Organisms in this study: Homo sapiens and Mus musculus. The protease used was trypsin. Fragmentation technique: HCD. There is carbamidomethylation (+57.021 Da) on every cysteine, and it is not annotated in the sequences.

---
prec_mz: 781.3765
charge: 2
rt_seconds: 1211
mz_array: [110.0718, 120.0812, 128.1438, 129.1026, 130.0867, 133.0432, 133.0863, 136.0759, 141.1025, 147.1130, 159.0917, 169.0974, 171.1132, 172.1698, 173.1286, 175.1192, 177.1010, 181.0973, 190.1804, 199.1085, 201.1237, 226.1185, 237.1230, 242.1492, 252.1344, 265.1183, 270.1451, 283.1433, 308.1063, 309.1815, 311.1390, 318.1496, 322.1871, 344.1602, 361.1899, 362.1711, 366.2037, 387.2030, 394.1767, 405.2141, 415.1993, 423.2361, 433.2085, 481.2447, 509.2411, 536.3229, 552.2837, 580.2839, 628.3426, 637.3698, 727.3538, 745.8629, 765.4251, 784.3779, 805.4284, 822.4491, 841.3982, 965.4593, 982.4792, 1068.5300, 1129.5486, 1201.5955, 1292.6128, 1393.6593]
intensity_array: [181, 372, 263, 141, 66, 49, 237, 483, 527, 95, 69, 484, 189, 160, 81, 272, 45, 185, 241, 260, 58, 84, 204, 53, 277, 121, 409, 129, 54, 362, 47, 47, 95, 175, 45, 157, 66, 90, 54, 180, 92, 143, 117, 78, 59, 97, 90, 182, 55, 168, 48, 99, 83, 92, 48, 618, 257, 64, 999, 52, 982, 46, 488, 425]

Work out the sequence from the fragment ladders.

The 2+ precursor at m/z 781.3765 corresponds to a neutral mass of 1560.738 Da.

With water plus a proton (19.018) as the starting point, the y ladder from the C-terminus reads:
y1 175.1192: +156.1014 = R
y2 322.1871: +147.0679 = F
y3 423.2361: +101.0490 = T
y4 536.3229: +113.0868 = L/I
y5 637.3698: +101.0469 = T
y6 765.4251: +128.0553 = Q
y7 822.4491: +57.0240 = G
y8 982.4792: +160.0301 = C(+57.02)
y9 1129.5486: +147.0694 = F
y10 1292.6128: +163.0642 = Y
y11 1393.6593: +101.0465 = T
Between the last y ion and the whole peptide (MH+): 168.09 = maybe A + P; order not shown

b ladder (N-terminus first), start = proton (1.007):
b2 169.0974: +168.0901 = maybe A + P; order not shown
b3 270.1451: +101.0477 = T
b4 433.2085: +163.0634 = Y
b5 580.2839: +147.0754 = F

Result: <168.0901>TYFCGQTLTFR, incomplete where a mass is shown. L is written for L/I.

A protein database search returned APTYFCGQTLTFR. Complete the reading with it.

AP accounts for the 168.0901 gap (calc. 168.090).
Its calculated mass is 1560.739 Da, and the precursor gives 1560.738.

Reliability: 99%
What each peak is: 120.0812 is immonium F; 133.0432 is immonium C(cam); 136.0759 is immonium Y; 141.1025 is a2; 169.0974 is b2; 171.1132 is PT-CO internal; 175.1192 is y1; 181.0973 is PT-H2O internal; 199.1085 is PT internal; 237.1230 is TY-CO internal; 242.1492 is a3; 252.1344 is b3-H2O; 265.1183 is TY internal; 270.1451 is b3; 283.1433 is YF-CO internal; 308.1063 is FC internal; 311.1390 is YF internal; 322.1871 is y2; 344.1602 is PTY-H2O internal; 362.1711 is PTY internal; 405.2141 is a4; 415.1993 is b4-H2O; 423.2361 is y3; 433.2085 is b4; 509.2411 is PTYF internal; 536.3229 is y4; 552.2837 is a5; 580.2839 is b5; 637.3698 is y5; 745.8629 is y12 2+; 765.4251 is y6; 805.4284 is y7-NH3; 822.4491 is y7; 965.4593 is y8-NH3; 982.4792 is y8; 1129.5486 is y9; 1292.6128 is y10; 1393.6593 is y11